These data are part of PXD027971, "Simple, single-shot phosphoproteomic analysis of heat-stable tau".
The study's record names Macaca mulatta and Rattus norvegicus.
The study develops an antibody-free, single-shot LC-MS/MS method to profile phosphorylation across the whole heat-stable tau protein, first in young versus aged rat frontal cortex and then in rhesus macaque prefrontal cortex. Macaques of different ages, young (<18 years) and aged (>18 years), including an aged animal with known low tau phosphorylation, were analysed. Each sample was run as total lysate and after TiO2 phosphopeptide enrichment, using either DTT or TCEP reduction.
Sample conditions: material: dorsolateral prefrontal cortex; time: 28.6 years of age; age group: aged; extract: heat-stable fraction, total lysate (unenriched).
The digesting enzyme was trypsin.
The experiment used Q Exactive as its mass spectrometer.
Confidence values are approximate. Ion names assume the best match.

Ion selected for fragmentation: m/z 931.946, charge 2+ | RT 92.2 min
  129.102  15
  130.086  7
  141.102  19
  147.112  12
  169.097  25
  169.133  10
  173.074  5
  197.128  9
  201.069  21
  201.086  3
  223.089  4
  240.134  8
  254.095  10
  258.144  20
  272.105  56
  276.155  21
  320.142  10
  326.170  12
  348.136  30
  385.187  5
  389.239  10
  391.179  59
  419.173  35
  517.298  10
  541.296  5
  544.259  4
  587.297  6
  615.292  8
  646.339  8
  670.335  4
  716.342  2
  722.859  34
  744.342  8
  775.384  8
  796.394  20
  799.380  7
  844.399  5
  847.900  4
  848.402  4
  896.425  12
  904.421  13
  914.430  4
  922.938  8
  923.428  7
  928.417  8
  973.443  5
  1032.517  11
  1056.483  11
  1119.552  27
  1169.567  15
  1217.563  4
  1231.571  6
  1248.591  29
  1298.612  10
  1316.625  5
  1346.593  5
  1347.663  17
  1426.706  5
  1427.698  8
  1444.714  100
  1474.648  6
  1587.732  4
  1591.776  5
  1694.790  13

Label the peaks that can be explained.
  1444.714 y12
  391.179 a4
  272.105 b3
  419.173 b4
  722.859 y12^2
  348.136 internal PCF
  1248.591 y10
  1119.552 y9
  169.097 b2
  276.155 y2
  201.069 internal PC
  258.144 y2-18
  796.394 y13^2
  141.102 a2
  1347.663 y11
  129.102 y1-18
  904.421 y7
  1694.790 y14
  896.425 y15^2
  326.170 internal PVE
  147.112 y1
  1032.517 y8
  517.298 y4
  169.133 internal PV-28
  389.239 y3
  254.095 b3-18
  197.128 internal PV
  775.384 y6
  922.938 parent-18^2
  646.339 y5
  615.292 b6
  744.342 b7
  1427.698 y12-17
  130.086 y1-17
  923.428 parent-17^2
  1231.571 y10-17
  1474.648 b13
  587.297 a6
  173.074 internal PC-28
  1426.706 y12-18
  1346.593 b12
  1591.776 y13
  541.296 internal PVESK
  544.259 internal PCFPV
  848.402 y14^2 isotope
  1587.732 b14
  670.335 internal PVESKE
  847.900 y14^2
  716.342 a7

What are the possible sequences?
APCFPVESKEEEQIEK (very high, 99%)

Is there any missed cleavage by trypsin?
1 left uncut: after K9.